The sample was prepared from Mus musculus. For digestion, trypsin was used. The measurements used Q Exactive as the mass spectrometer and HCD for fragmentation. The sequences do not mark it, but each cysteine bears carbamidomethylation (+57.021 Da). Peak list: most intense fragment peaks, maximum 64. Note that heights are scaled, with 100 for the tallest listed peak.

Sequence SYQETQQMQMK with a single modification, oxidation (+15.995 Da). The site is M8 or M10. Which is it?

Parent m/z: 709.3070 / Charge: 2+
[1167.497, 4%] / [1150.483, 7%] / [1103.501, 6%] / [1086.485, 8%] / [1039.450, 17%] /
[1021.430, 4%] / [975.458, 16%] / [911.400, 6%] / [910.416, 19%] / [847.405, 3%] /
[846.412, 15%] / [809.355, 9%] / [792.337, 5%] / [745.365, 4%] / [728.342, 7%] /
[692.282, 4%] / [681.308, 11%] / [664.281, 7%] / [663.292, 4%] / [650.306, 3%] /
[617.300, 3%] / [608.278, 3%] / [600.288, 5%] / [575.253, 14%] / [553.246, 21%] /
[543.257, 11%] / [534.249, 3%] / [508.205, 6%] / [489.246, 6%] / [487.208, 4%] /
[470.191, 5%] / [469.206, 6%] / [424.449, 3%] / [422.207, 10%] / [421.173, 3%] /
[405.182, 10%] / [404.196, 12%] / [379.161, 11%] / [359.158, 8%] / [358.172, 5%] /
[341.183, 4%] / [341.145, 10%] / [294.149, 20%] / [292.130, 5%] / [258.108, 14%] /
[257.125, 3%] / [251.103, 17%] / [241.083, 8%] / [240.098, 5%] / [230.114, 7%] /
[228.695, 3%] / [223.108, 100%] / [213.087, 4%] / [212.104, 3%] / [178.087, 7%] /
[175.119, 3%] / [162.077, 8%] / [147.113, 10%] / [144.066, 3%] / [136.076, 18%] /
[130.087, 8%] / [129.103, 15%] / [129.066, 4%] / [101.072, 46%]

Compatible with y2 at 294.149 and y3 at 422.207: M10. Not compatible: M8. site: M10 | peptide: SYQETQQMQM[+15.9949]K.

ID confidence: high, 99%
Assigned peaks:
101.072,imm. Q
129.103,y1-H2O
130.087,y1-NH3
136.076,imm. Y
147.113,y1
212.104,internal-TQ-H2O
223.108,a2
230.114,internal-TQ
240.098,internal-QE-H2O
251.103,b2
257.125,internal-QQ
258.108,internal-QE
292.130,internal-YQ
294.149,y2
341.145,internal-QET-H2O
358.172,internal-TQQ
359.158,internal-QET
379.161,b3
404.196,y3-H2O
405.182,y6^2+
421.173,internal-YQE
422.207,y3
489.246,y4-CH4SO
508.205,b4
553.246,y4
575.253,y9-H2O^2+
664.281,y5-NH3
681.308,y5
745.365,y6-CH4SO
792.337,y6-NH3
809.355,y6
846.412,y7-CH4SO
910.416,y7
975.458,y8-CH4SO
1021.430,y8-H2O
1039.450,y8
1150.483,y9-NH3
1167.497,y9